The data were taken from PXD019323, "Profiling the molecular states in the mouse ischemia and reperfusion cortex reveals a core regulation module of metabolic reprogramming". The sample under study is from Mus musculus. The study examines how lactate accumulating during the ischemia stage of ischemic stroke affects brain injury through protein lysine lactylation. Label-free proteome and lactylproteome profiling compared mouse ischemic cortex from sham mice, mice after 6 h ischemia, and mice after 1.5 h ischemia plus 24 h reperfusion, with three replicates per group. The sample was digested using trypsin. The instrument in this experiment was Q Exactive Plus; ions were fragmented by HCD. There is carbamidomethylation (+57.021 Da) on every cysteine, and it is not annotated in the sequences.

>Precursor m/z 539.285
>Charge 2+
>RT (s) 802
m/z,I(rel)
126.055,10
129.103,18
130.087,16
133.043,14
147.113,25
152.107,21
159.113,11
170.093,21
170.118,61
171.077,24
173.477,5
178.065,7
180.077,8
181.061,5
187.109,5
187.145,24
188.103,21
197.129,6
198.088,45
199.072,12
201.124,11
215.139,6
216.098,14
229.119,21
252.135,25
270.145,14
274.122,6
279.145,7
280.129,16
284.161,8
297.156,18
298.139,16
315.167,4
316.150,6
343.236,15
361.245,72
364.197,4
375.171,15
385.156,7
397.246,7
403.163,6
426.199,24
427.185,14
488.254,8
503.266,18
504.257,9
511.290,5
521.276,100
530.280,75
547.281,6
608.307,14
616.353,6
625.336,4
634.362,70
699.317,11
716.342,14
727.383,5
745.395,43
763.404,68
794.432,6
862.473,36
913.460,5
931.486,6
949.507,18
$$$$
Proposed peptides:
1. QSVELCK[+86.0368]K | very likely, 90%
Mods: hydroxyisobutyrylation on K7
Elemental formula: C45H80N12O16S
Calculated mass: 1076.5536 Da
Explained intensity: 72%
Precursor neutral mass: 1076.555 Da
Stretches of unproven order: none
What each peak is: 129.103 y1-H2O, 130.087 y1-NH3, 133.043 imm(C(cam)), 147.113 y1, 159.113 int(SV-CO), 187.109 int(SV), 188.103 a2, 198.088 b2-H2O, 199.072 b2-NH3, 201.124 int(VE-CO), 216.098 b2, 229.119 int(VE), 274.122 int(LC), 297.156 b3-H2O, 298.139 b3-NH3, 315.167 b3, 316.150 int(SVE), 343.236 y2-H2O, 361.245 y2, 375.171 int(CK[+86.0368]), 385.156 int(ELC-H2O), 403.163 int(ELC), 426.199 b4-H2O, 427.185 b4-NH3, 488.254 int(LCK[+86.0368]), 503.266 y3-H2O, 521.276 y3, 530.280 precursor-H2O++, 616.353 y4-H2O, 634.362 y4, 699.317 b6-H2O, 745.395 y5-H2O, 763.404 y5, 862.473 y6, 931.486 y7-H2O, 949.507 y7